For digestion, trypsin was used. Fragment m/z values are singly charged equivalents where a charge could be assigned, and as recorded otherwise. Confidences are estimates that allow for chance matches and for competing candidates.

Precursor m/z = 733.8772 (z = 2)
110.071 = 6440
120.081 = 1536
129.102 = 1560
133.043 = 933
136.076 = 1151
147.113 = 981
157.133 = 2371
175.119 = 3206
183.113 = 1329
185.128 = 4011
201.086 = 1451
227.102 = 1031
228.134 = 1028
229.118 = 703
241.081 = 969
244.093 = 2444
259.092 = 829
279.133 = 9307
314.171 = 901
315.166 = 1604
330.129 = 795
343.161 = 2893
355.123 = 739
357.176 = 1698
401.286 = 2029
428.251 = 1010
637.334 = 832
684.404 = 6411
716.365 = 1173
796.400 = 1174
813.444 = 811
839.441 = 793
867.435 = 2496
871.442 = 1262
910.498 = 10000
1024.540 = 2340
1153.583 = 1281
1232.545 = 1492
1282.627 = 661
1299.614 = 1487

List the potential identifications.
IAEENPEPADLIR (confidence 99%)

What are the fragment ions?
910.498 [y8] | 684.404 [y6] | 185.128 [b2] | 175.119 [y1] | 157.133 [a2] | 1024.540 [y9] | 401.286 [y3] | 1153.583 [y10] | 314.171 [b3] | 813.444 [y7] | 330.129 [AEE internal] | 1282.627 [y11]